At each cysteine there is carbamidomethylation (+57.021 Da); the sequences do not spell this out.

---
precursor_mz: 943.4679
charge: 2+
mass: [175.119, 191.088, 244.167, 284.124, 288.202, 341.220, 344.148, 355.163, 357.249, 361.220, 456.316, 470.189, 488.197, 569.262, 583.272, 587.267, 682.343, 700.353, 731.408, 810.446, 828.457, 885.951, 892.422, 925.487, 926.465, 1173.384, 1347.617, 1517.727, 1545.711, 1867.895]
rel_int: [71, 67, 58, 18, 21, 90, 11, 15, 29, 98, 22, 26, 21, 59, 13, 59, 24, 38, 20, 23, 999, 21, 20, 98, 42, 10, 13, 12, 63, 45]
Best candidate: DREPAPPEPETQPTPPK, probability 90%
PTMs: none
Matched intensity: 16%
Bonds covered: 6 of 16
Source protein: Secreted protein (SRIMR7_24585, A0ABY3Z5F8)
Residues: 40-56
Organism: Streptomyces rimosus
Observed mass: 1884.921 Da
Residues the ladder does not order: R2-A5, P6-E8, P9-Q12, P13-T14, P16-K17
Matched peaks: 244.167 [y2], 341.220 [y3], 569.262 [b5], 885.951 [y16++], 892.422 [b8], 1347.617 [b12], 1517.727 [a14], 1545.711 [b14]

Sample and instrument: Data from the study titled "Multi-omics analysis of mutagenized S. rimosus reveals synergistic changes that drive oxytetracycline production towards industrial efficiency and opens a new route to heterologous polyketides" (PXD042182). Taxon: Streptomyces rimosus subsp. rimosus. Conditions of this sample: material: cells. Digestion of the proteins employed trypsin. The instrument was Q Exactive HF. The software merged each recognised isotope cluster into one peak at charge 1.